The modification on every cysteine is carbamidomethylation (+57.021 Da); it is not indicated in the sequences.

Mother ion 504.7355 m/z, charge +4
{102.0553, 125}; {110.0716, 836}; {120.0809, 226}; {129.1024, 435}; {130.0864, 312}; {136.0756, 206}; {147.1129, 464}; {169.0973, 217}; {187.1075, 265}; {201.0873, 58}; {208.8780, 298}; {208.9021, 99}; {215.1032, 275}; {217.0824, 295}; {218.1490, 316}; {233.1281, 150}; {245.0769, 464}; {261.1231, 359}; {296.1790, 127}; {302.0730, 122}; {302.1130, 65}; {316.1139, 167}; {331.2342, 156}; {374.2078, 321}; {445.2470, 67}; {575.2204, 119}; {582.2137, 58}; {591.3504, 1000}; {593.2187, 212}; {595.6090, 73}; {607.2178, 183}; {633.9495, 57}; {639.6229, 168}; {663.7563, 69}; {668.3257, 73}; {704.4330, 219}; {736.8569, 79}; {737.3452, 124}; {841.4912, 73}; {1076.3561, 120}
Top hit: VDEAEHSM(ox)EMHLPYLAK
Probability: 50%
Other contenders: VDEAEHSMEM(ox)HLPYLAK (confidence 45%)
The peaks do not settle the modification site.
Identified fragments, taking the likeliest candidate: y1 +K at 147.1129 | y2 +A at 218.1490 | y3 +L at 331.2342 | y5 +PY at 591.3504 | y5^2+ at 296.1790 | y6 +L at 704.4330 | y7 +H at 841.4912 | y11^2+ at 668.3257 | y12^2+ +H at 736.8569 | y16^3+ at 639.6229 | b2 +VD at 215.1032 | y1-18 at 129.1024 | y1-17 at 130.0864 | a2 at 187.1075 | EA internal at 201.0873 | DE-28 internal at 217.0824 | PY-28 internal at 233.1281 | DE internal at 245.0769 | PY internal at 261.1231 | DEA internal at 316.1139 | LPY internal at 374.2078 | PYLA internal at 445.2470 | immonium E at 102.0553 | immonium H at 110.0716 | immonium Y at 136.0756

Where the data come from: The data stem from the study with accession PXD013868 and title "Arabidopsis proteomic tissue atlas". Taxon: Arabidopsis thaliana. Sample details: strain: Columbia-0; genotype: wild type. Enzymatic digestion was performed using trypsin. The spectra come from Q Exactive HF, and fragmentation was by HCD.